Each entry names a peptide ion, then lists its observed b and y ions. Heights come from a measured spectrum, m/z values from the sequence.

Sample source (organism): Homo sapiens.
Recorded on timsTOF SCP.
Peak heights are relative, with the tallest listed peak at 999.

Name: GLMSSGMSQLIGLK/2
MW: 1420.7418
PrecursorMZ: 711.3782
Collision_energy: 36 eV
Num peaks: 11
302.153 210 b3
317.218 999 y3
389.185 705 b4
430.302 453 y4
476.217 336 b5
533.239 546 b6
758.477 327 y7
946.539 369 y9
1033.571 361 y10
1120.603 201 y11
1251.644 336 y12

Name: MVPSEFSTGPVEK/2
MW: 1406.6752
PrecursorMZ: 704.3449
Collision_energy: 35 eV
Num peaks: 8
472.277 620 y4
529.298 715 y5
717.378 164 y7
864.446 568 y8
879.392 500 b8
993.489 86 y9
1080.521 999 y10
1177.573 758 y11

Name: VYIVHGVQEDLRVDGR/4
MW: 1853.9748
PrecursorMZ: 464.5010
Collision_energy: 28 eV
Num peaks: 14
263.139 565 b2
306.679 448 b5(2+)
358.214 999 y6(2+)
446.236 296 y4
544.278 469 y9(2+)
593.812 792 y10(2+)
622.323 634 y11(2+)
669.372 531 b6
690.853 427 y12(2+)
740.387 744 y13(2+)
812.428 448 b14(2+)
830.448 131 y7
878.460 489 y15(2+)
959.490 489 y8

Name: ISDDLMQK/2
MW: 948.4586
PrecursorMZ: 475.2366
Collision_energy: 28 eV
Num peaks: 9
275.171 593 y2
316.150 476 b3
406.212 999 y3
431.177 459 b4
519.296 529 y4
544.261 715 b5
634.323 407 y5
749.350 639 y6
836.382 807 y7

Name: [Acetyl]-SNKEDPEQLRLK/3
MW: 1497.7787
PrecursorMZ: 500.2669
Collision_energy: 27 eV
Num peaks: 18
251.119 262 b4(2+)
260.197 589 y2
372.188 489 b3
416.298 320 y3
421.680 395 b7(2+)
442.272 999 y7(2+)
485.709 528 b8(2+)
499.785 280 y8(2+)
501.230 413 b4
529.382 392 y4
616.257 273 b5
620.302 395 b10(2+)
657.441 536 y5
713.310 97 b6
786.483 288 y6
842.353 248 b7
883.536 190 y7
970.411 356 b8

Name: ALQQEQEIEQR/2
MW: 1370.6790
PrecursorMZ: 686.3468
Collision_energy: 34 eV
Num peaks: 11
303.178 544 y2
432.220 450 y3
441.246 999 b4
545.304 455 y4
570.288 575 b5
674.347 779 y5
698.347 350 b6
802.405 513 y6
827.389 256 b7
931.448 173 y7
1059.506 738 y8

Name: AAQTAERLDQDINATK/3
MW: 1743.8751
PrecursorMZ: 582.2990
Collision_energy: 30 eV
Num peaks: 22
248.160 414 y2
271.140 698 b3
319.198 585 y3
331.179 639 y6(2+)
372.188 479 b4
433.241 426 y4
443.225 751 b5
546.325 491 y5
572.267 414 b6
587.315 845 y10(2+)
651.836 816 y11(2+)
661.352 349 y6
687.355 999 y12(2+)
728.369 585 b7
737.878 644 y13(2+)
789.410 53 y7
801.908 579 y14(2+)
837.426 709 y15(2+)
904.437 609 y8
956.480 207 b9
1017.521 402 y9
1373.702 177 y12

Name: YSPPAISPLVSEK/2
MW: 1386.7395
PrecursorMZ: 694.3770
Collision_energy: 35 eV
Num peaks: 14
363.187 527 y3
445.208 306 b4
462.256 859 y4
516.245 472 b5
575.340 231 y5
629.329 402 b6
672.393 356 y6
716.361 367 b7
759.425 999 y7
872.509 683 y8
943.546 848 y9
1040.599 627 y10
1137.651 221 y11
1224.683 417 y12

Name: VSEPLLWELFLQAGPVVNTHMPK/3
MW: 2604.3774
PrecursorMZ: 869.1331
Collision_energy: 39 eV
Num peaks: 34
244.166 638 y2
316.150 407 b3
375.206 753 y3
413.203 296 b4
413.716 432 y7(2+)
511.776 979 y9(2+)
512.265 723 y4
526.287 412 b5
540.287 823 y10(2+)
575.805 492 y11(2+)
613.313 301 y5
639.371 999 b6
639.835 778 y12(2+)
696.377 457 y13(2+)
727.356 587 y6
769.911 387 y14(2+)
825.451 301 b7
826.424 105 y7
826.453 909 y15(2+)
890.974 763 y16(2+)
954.493 391 b8
984.014 914 y17(2+)
1022.545 241 y9
1040.556 442 y18(2+)
1067.577 291 b9
1079.567 216 y10
1097.098 642 y19(2+)
1145.625 959 y20(2+)
1150.604 266 y11
1181.617 377 b21(2+)
1214.646 402 b10
1253.662 301 y22(2+)
1278.662 261 y12
1391.746 206 y13

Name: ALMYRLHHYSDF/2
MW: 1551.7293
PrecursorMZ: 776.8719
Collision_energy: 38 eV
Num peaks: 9
281.113 999 y2
531.209 659 y4
635.333 679 b5
668.267 859 y5
748.417 729 b6
805.326 629 y6
885.476 879 b7
918.410 210 y7
1022.535 989 b8

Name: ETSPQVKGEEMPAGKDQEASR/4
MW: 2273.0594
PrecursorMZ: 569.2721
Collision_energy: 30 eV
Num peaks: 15
333.188 751 y3
445.720 999 y8(2+)
462.231 525 y4
481.239 197 y9(2+)
529.765 780 y10(2+)
590.289 539 y5
705.316 547 y6
752.838 809 y14(2+)
833.411 335 y7
866.420 685 y16(2+)
890.433 481 y8
930.449 379 y17(2+)
1050.481 255 b20(2+)
1058.522 408 y10
1085.511 284 b10

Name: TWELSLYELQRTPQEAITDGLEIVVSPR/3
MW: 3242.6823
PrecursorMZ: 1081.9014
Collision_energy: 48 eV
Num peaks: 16
417.177 328 b3
458.272 717 y4
557.341 442 y5
670.425 320 y6
730.377 320 b6
760.891 923 b12(2+)
799.467 739 y7
862.465 679 y16(2+)
893.440 427 b7
912.989 679 y17(2+)
973.486 587 b16(2+)
1022.483 503 b8
1084.600 892 y10
1166.576 999 b20(2+)
1176.132 320 y21(2+)
1185.647 846 y11

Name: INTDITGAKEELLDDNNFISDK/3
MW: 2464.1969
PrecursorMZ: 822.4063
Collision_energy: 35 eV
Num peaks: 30
329.182 739 b3
349.172 671 y3
444.209 488 b4
462.256 801 y4
534.236 961 y9(2+)
557.293 618 b5
586.793 968 b11(2+)
609.324 511 y5
643.335 793 b12(2+)
647.320 770 y11(2+)
658.341 686 b6
723.367 435 y6
757.391 724 b14(2+)
776.362 694 y13(2+)
786.399 610 b8
837.410 747 y7
840.410 869 y14(2+)
871.926 618 b16(2+)
904.439 999 y16(2+)
952.437 511 y8
954.963 701 y17(2+)
1002.481 671 b18(2+)
1011.505 663 y18(2+)
1067.464 473 y9
1069.018 778 y19(2+)
1119.542 480 y20(2+)
1160.053 534 b21(2+)
1180.548 473 y10
1285.663 76 b12
1398.747 488 b13

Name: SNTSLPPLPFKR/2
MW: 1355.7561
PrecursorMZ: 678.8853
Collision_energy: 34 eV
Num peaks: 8
303.130 556 b3
390.162 573 b4
450.282 573 y3
503.246 414 b5
547.335 284 y4
757.472 703 y6
854.525 999 y7
1054.641 266 y9